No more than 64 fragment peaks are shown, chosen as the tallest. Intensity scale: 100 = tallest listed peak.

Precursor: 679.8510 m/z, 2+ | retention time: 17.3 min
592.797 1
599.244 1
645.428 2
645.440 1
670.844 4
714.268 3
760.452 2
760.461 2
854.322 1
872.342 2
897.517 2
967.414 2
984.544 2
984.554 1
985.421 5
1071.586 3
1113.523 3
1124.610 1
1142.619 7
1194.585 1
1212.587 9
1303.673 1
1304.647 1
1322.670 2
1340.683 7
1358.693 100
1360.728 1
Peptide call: SEASSHDGTIKVK
Confidence in the match: near certain, 99%
Theoretical neutral mass: 1357.6838 Da
Error: +2.7 ppm
Matched intensity: 89%
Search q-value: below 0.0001
Order not fixed by the main ion series: S1-E2, G8-T9
Peak identities: y6 = 645.428 | y7 = 760.461 | y8 = 897.517 | y9 = 984.544 | y10 = 1071.586 | y11 = 1142.619 | b6 = 599.244 | b7 = 714.268 | b9 = 872.342 | b10 = 985.421 | b11 = 1113.523 | b12 = 1212.587 | y11-H2O = 1124.610 | b9-H2O = 854.322 | b10-H2O = 967.414 | b12-H2O = 1194.585 | precursor-H2O²⁺ = 670.844 | precursor = 1358.693

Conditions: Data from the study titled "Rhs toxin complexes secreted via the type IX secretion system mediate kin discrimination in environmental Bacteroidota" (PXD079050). Sample from Chryseobacterium nematophagum. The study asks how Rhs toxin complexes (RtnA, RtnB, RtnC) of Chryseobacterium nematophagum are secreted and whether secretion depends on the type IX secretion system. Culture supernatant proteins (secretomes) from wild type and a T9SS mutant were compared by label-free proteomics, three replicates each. Sample details: material: culture supernatant (secreted proteins); time: overnight culture; extract: TCA precipitation. Proteolysis was carried out with trypsin. Acquisition instrument: timsTOF HT.